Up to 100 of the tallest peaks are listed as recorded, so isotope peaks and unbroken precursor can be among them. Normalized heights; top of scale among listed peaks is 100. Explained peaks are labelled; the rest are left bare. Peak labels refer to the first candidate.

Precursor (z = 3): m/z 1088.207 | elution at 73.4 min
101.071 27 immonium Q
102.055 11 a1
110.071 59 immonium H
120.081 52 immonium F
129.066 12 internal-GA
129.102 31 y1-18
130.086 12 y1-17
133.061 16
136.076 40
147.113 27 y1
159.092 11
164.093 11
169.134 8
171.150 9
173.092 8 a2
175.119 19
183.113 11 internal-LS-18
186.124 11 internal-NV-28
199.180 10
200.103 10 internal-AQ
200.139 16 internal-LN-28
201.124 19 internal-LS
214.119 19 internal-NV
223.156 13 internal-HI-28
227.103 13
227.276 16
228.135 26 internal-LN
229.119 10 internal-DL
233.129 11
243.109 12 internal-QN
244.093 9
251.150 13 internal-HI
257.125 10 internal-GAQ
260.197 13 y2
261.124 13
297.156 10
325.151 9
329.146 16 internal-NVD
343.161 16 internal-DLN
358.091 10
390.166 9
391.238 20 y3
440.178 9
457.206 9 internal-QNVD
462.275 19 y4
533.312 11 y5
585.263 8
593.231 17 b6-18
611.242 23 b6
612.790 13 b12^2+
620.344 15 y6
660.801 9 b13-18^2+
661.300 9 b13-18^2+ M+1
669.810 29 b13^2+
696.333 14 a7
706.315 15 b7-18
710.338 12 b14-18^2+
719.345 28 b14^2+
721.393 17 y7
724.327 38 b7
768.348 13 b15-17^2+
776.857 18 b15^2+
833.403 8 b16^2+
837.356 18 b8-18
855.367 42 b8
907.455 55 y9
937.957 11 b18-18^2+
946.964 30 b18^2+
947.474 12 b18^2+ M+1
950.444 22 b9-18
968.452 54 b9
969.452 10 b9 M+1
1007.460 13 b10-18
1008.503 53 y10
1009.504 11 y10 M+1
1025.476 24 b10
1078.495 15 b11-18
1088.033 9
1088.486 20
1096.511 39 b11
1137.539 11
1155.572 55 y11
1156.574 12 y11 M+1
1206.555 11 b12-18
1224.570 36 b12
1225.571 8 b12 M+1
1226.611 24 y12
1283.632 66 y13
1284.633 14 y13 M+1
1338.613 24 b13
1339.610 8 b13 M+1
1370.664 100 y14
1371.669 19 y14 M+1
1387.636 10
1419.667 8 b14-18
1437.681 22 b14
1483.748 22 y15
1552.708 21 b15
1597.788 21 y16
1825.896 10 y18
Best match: EAEGSHIMLGAQNVDLNLSGAFTGETSAAMLK - fairly high
Molecular formula: C138H224N38O49S2
Calculated monoisotopic mass: 3261.5646 Da
Share of listed intensity explained: 85%
Backbone bonds with an ion: 25 of 31
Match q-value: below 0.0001
Stretches of unproven order: E1-H6, G24-E25

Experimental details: Digestion: trypsin. Spectra were acquired by HCD fragmentation.